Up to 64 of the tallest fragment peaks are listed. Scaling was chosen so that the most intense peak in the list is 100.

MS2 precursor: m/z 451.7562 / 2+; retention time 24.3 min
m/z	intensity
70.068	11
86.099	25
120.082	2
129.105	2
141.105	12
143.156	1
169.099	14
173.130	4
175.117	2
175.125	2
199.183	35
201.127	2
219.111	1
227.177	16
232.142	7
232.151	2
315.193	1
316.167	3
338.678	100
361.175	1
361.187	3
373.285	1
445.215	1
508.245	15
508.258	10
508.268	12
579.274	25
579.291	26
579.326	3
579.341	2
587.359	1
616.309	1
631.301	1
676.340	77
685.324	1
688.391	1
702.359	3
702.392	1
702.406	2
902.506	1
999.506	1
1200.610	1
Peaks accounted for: 338.678 [y6++], 676.340 [y6], 199.183 [a2], 579.291 [y5], 86.099 [imm. L/I], 227.177 [b2], 508.245 [y4], 169.099 [internal PA], 70.068 [imm. P], 232.142 [y2], 361.187 [y3], 316.167 [internal PAF], 175.117 [y1], 120.082 [imm. F]
Interpretation: LLPAFEGR [firm]
Modified residues: none; Formula: C42H67N11O11; Calculated mass: 901.5022 Da; Backbone bonds with an ion: 6 of 7; Neutral mass: 901.498 Da; Order taken from the database: none

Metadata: Derived from Streptomyces globisporus. Streptomyces isolates from the rhizosphere of wild medicinal plants are screened for novel bioactive compounds, with shotgun proteomics used to support discovery and characterization. Isolates were grown in ISP-4 broth for three days and their intracellular proteins were profiled. The sample: material: mycelium; setting: rhizosphere isolate of wild medicinal plants; medium: ISP-4 broth; time: 3 days growth; extract: intracellular proteins, tryptic digest. Proteolytic enzyme: trypsin. The measurements were made on TripleTOF 5600.